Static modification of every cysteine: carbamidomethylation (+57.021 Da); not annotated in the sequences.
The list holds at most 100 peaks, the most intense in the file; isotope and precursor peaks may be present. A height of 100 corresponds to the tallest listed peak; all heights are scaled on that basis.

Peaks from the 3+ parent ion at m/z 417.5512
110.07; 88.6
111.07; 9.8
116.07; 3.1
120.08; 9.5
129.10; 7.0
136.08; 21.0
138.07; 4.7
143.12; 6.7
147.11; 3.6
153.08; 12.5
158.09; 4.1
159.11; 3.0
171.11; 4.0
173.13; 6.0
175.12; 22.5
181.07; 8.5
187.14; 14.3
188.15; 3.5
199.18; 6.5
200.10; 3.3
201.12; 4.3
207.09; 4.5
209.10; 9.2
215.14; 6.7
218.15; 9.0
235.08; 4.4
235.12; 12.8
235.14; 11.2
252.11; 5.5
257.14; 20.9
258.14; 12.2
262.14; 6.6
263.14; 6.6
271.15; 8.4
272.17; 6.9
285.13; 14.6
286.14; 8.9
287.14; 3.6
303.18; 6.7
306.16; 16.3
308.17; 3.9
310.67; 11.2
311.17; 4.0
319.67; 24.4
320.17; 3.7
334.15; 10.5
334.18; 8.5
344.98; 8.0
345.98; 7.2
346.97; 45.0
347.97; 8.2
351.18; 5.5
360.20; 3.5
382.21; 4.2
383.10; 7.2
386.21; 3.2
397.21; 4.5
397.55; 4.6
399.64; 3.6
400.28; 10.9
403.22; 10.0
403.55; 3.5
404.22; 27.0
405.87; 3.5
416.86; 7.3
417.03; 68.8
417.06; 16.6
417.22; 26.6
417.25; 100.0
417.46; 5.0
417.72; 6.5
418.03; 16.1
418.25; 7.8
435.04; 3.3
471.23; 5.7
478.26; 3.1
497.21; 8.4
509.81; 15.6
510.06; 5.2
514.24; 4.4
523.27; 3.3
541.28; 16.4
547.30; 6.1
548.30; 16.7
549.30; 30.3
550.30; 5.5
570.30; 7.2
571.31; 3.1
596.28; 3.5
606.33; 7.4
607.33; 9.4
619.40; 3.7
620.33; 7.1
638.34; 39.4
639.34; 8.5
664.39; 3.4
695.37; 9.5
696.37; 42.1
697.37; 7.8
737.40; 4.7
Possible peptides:
1. [+43.0058]-HAVYVPHTAGR [highly likely]
Bonds covered: 9 of 10
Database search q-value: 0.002
Taxon: Phaffia rhodozyma
Precursor neutral mass: 1249.632 Da
Order not fixed by the main ion series: A9-G10
Labelled peaks: 110.07 imm H, 111.07 imm H iso1, 136.08 imm Y, 153.08 a1, 158.09 y1-17, 175.12 y1, 181.07 b1, 252.11 b2, 262.14 y5-18(2+), 271.15 y5(2+), 303.18 y3, 310.67 y6-18(2+), 311.17 y6-18(2+) iso1, 319.67 y6(2+), 320.17 y6(2+) iso1, 334.18 AVY internal, 351.18 b3, 360.20 y7-18(2+), 386.21 y4-18, 404.22 y4, 514.24 b4, 523.27 y5-18, 541.28 y5, 620.33 y6-18, 638.34 y6, 639.34 y6 iso1, 737.40 y7

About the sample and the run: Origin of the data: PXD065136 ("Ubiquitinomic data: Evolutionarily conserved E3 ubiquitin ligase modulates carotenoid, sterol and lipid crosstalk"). Source species: Phaffia rhodozyma. Proteolysis was carried out with trypsin. Spectra were recorded on Q Exactive HF-X using HCD fragmentation.